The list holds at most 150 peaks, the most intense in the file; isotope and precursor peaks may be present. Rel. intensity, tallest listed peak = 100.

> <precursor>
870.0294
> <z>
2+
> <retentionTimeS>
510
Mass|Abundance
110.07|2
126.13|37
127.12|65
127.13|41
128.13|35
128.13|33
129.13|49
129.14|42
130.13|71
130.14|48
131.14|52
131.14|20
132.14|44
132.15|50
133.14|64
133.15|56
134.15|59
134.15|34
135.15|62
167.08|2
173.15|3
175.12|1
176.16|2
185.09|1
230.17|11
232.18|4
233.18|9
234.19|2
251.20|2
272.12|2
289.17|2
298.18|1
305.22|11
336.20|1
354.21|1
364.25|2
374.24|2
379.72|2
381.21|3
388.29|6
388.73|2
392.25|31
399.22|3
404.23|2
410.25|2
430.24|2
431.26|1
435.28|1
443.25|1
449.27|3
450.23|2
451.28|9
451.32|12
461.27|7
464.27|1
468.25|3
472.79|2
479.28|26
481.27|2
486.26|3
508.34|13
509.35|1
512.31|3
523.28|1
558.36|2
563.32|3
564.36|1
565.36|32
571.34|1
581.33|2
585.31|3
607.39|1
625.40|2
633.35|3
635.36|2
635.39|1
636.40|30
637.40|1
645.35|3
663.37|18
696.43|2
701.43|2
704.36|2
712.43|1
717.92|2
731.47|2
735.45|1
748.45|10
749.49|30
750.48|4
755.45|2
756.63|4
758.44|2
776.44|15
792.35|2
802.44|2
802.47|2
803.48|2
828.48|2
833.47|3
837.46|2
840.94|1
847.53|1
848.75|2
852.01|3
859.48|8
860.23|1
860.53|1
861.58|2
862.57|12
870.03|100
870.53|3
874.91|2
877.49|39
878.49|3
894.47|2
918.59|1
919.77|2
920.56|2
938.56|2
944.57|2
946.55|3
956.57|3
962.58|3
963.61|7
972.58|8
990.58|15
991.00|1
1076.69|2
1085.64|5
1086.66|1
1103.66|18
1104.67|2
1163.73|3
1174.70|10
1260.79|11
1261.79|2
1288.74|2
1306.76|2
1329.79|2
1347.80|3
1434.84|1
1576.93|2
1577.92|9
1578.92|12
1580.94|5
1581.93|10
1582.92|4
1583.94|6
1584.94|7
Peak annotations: 451.32 y1, 508.34 y2, 565.36 y3, 636.40 y4, 749.49 y5, 862.57 y6, 963.61 y7, 1076.69 y8, 1163.73 y9, 1260.79 y10, 1347.80 y11, 392.25 b1, 479.28 b2, 663.37 b4, 776.44 b5, 877.49 b6, 990.58 b7, 1103.66 b8, 1174.70 b9, 1288.74 b11, 1329.79 y11-H2O, 461.27 b2-H2O, 645.35 b4-H2O, 758.44 b5-H2O, 859.48 b6-H2O, 1085.64 b8-H2O, 364.25 a1, 451.28 a2, 635.36 a4, 748.45 a5, 962.58 a7, 870.03 precursor^2, 167.08 int(SP-H2O), 185.09 int(SP), 272.12 int(SPS), 399.22 int(PSLT), 512.31 int(PSLTI), 305.22 cleaved tag, 126.13 reporter, 127.12 reporter, 127.13 reporter, 128.13 reporter, 128.13 reporter, 129.13 reporter, 129.14 reporter, 130.13 reporter, 130.14 reporter, 131.14 reporter, 131.14 reporter, 132.14 reporter, 132.15 reporter, 133.14 reporter, 133.15 reporter, 134.15 reporter, 134.15 reporter, 135.15 reporter, 509.35 y2 M+1, 637.40 y4 M+1, 870.53 precursor^2 M+1, 1104.67 b8 M+1, 1261.79 y10 M+1
Peptide: (+304.21)-SSPSLTILAGGK(+304.21) - confident, 99%
PTMs: a TMTpro tag on the N-terminus and a TMTpro tag on K12
Elemental formula: C65[13C]14H137N15[15N]4O23
Observed mass: 1738.044 Da
Order not shown by the fragments: none

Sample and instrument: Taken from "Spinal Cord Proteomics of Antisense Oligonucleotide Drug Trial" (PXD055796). The sample was taken from Homo sapiens. Sample details: run type: fraction series; material: spinal cord tissue; extract: high-pH reversed-phase peptide fraction; fraction: 25. Digestion was done with trypsin. Acquired on Orbitrap Astral with HCD.